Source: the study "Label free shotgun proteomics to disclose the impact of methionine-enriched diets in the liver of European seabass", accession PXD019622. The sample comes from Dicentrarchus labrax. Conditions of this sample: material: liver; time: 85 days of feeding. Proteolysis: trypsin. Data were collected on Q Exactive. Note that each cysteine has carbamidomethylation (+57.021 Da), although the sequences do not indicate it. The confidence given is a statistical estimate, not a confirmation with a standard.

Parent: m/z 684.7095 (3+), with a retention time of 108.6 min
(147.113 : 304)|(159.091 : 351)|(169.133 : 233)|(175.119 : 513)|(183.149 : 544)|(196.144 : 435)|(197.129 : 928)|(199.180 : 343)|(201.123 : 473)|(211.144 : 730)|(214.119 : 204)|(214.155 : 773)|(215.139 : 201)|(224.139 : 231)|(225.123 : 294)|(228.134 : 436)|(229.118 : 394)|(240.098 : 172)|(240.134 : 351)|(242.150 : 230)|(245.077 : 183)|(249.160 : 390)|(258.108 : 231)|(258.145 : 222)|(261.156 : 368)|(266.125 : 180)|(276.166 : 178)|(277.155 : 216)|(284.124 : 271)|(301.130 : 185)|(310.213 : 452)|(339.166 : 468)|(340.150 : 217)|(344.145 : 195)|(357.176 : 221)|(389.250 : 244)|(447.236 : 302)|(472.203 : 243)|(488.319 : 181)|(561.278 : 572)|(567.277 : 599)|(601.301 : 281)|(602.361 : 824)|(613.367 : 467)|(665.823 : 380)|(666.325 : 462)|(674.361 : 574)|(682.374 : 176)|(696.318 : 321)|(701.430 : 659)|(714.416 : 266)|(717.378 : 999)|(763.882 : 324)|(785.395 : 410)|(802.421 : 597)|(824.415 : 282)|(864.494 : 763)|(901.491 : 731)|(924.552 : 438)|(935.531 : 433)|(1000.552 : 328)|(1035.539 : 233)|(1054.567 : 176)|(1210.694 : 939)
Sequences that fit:
#1 QLDLDEKPLVVQLNWNK | almost certain
Matched intensity: 39%; Bond coverage: 11 of 16; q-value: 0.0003; Precursor neutral mass: 2051.107 Da; Order not shown by the fragments: Q1-L2, L4-K7, P8-L9
Peak labels:
147.113	y1
159.091	immonium W
214.155	a2
224.139	b2-H2O
225.123	b2-NH3
242.150	b2
261.156	y2
310.213	internal PLV
339.166	b3-H2O
340.150	b3-NH3
344.145	internal DLD
357.176	b3
447.236	y3
561.278	y4
567.277	b5-H2O
674.361	y5
696.318	b6-H2O
785.395	y6-NH3
802.421	y6
824.415	b7-H2O
901.491	y7
1000.552	y8
1035.539	b9-NH3
1210.694	y10